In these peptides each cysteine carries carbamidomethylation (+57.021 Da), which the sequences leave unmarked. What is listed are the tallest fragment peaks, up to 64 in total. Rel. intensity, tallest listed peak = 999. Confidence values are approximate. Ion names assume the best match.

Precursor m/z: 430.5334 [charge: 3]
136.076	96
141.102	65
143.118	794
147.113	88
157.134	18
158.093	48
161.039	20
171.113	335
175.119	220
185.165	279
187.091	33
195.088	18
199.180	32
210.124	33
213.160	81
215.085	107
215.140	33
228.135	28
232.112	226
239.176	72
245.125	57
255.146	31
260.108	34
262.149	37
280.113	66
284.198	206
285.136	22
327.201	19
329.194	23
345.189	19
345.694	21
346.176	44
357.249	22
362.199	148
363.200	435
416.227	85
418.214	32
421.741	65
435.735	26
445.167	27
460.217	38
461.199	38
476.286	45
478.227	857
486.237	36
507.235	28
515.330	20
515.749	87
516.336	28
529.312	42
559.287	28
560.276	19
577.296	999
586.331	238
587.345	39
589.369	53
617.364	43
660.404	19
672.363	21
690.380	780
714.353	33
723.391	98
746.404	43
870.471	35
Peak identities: {"586.331": "y6", "232.112": "a2", "175.119": "y1", "362.199": "y7++", "723.391": "y7", "515.749": "y9++", "416.227": "y4", "158.093": "y1-NH3", "529.312": "y5", "260.108": "b2", "255.146": "y2-NH3", "507.235": "y9-NH3++", "435.735": "y8++", "329.194": "y3"}
ID: CVCFHGLSGPR
Estimated probability: 0.99
Formula: C54H84N18O15S2 | Intensity explained: 17% | Backbone bonds with an ion: 8 of 10 | Neutral mass: 1288.578 Da

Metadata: The sample originates from Bombyx mori. Experimental condition: material: whole animal; time: pupa, day 3 post-pupation; stage: pupa. Proteolytic enzyme: trypsin. Fragmentation was carried out by HCD, with Orbitrap Exploris 480 as the instrument.